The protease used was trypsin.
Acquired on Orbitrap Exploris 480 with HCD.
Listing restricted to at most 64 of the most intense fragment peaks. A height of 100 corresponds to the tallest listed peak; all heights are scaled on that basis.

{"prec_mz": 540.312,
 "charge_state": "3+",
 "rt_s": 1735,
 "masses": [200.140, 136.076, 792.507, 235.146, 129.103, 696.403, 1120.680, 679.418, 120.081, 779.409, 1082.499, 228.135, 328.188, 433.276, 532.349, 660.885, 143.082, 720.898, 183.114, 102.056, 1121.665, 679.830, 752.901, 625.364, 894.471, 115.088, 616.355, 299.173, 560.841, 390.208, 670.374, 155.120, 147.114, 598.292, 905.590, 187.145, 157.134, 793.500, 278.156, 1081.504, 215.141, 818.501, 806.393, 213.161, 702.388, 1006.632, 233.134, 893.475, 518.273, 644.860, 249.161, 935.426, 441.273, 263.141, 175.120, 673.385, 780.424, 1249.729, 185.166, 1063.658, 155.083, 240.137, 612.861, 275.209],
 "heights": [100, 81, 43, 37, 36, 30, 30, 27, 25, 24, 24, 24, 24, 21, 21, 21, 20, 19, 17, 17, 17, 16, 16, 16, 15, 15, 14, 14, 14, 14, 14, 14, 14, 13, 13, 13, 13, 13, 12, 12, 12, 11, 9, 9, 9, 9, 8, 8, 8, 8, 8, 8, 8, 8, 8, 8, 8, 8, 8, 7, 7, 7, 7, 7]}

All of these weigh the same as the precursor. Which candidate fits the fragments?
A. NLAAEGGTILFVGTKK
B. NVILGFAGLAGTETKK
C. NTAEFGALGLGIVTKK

Option A: NLAAEGGTILFVGTKK. How many b and y ions match? 17 for A, 2 for B and 2 for C.

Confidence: 99%
Peak identities: 102.056 [E immonium] | 115.088 [internal AA-CO] | 120.081 [F immonium] | 129.103 [y(1)-H2O] | 143.082 [internal AA] | 147.114 [y(1)] | 187.145 [internal TI-CO] | 200.140 [a(2)] | 215.141 [internal TI] | 228.135 [b(2)] | 275.209 [y(2)] | 299.173 [b(3)] | 433.276 [y(4)] | 532.349 [y(5)] | 560.841 [y(11)²⁺] | 616.355 [y(12)-H2O²⁺] | 625.364 [y(12)²⁺] | 660.885 [y(13)²⁺] | 679.418 [y(6)] | 696.403 [y(14)²⁺] | 792.507 [y(7)] | 905.590 [y(8)] | 1006.632 [y(9)] | 1063.658 [y(10)] | 1120.680 [y(11)] | 1249.729 [y(12)]